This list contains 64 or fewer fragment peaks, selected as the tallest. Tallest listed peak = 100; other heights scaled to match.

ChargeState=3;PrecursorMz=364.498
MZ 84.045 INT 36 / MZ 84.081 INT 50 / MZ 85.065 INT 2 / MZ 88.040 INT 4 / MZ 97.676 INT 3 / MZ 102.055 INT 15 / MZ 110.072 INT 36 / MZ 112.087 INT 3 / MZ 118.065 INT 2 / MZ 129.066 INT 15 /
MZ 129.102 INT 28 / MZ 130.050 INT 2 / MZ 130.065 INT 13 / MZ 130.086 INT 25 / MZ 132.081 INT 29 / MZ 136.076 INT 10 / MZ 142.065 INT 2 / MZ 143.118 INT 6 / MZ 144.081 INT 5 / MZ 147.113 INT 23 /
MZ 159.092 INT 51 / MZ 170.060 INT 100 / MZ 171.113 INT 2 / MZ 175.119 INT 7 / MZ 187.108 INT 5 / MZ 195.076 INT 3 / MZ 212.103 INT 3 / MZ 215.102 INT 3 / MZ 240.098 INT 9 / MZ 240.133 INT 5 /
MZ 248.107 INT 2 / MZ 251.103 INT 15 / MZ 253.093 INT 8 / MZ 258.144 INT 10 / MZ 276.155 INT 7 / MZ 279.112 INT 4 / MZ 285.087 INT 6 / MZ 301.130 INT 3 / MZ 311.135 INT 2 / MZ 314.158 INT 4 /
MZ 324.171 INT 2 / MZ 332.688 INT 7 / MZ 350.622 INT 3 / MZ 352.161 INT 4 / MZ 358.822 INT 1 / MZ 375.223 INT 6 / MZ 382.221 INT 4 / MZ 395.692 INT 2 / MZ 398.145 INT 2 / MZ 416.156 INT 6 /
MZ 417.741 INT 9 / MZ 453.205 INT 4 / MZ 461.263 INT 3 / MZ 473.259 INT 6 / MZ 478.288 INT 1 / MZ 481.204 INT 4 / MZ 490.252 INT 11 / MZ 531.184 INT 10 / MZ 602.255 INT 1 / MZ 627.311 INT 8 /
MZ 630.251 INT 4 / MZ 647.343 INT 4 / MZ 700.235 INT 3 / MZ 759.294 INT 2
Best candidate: WDYHDVEK
How sure: confident
Modified residues: none
Chemical formula: C50H66N12O16
Theoretical neutral mass: 1090.4720 Da
Explained intensity: 54%
Bonds covered: 7 of 7
Precursor neutral mass: 1090.472 Da
Residues the ladder does not order: none
Identified fragments: 84.045 is imm E-H2O; 84.081 is imm K-NH3; 88.040 is imm D; 102.055 is imm E; 110.072 is imm H; 129.102 is y1-H2O; 130.086 is y1-NH3; 136.076 is imm Y; 147.113 is y1; 159.092 is imm W; 258.144 is y2-H2O; 276.155 is y2; 314.158 is y5^2+; 352.161 is internal HDV; 358.822 is prec-NH3^3+; 375.223 is y3; 395.692 is y6^2+; 416.156 is internal DYH; 453.205 is y7^2+; 481.204 is internal HDVE; 490.252 is y4; 531.184 is internal DYHD; 627.311 is y5

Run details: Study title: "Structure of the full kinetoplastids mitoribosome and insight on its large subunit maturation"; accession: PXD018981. Organisms in this study: Leishmania tarentolae and Trypanosoma cruzi cruzi. Proteolysis was carried out with trypsin. Instrument: Q Exactive; fragmentation: HCD.